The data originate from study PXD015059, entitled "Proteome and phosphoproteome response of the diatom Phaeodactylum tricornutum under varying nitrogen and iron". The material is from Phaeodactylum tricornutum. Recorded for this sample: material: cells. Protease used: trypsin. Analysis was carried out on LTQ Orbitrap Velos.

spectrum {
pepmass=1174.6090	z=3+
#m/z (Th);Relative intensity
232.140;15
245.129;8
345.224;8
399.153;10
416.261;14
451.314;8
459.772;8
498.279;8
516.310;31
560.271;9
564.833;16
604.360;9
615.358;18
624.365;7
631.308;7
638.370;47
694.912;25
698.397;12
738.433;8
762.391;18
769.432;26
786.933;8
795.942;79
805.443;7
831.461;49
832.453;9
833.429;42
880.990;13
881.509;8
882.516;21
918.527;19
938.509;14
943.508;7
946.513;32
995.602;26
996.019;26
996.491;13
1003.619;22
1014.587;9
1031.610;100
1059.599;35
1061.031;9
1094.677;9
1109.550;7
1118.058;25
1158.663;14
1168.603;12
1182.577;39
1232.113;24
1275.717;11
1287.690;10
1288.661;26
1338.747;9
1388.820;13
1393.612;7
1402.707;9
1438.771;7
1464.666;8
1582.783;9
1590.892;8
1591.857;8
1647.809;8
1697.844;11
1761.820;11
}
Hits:
1) [iTRAQ8plex]-TRNELLPFLSDAVDDEDEVLLAM[Oxidation]AQALGR [0.99]
PTMs: an iTRAQ 8-plex tag on the N-terminus and oxidation on M23
Calculated monoisotopic mass: 3520.8026 Da
Protein: Phosphatase PP2A regulatory subunit A/Splicing factor 3B subunit 1-like HEAT repeat domain-containing protein (PHATRDRAFT_30334, B7GAI2)
Location: 73-101
Neutral mass: 3520.805 Da
Residues the ladder does not order: T1-E4, E16-D17, A24-Q25, G28-R29
Fragment matches: 1031.610: b6 | 795.942: b11(2+) | 831.461: b12(2+) | 638.370: b8(2+) | 833.429: y8 | 1182.577: b18(2+) | 1059.599: y10 | 946.513: y9 | 516.310: b6(2+) | 995.602: y10-64 | 996.019: b15(2+) | 769.432: y8-64 | 1288.661: b20(2+) | 1118.058: b17(2+) | 694.912: b9(2+) | 1232.113: b19(2+) | 1003.619: a6 | 882.516: y9-64 | 918.527: b5 | 762.391: y7 | 615.358: y6 | 564.833: b7(2+) | 232.140: y2 | 938.509: b14(2+) | 1158.663: y11 | 416.261: y4 | 1388.820: b9 | 880.990: b13(2+) | 698.397: y7-64 | 1168.603: precursor-18(3+) | 1761.820: y16 | 560.271: int PFLSD | 1014.587: b6-17 | 459.772: b5(2+) | 345.224: y3 | 786.933: b11-18(2+) | 1590.892: b11 | 245.129: int PF | 738.433: b10(2+) | 631.308: int PFLSDA | 1109.550: b17-17(2+) | 805.443: b4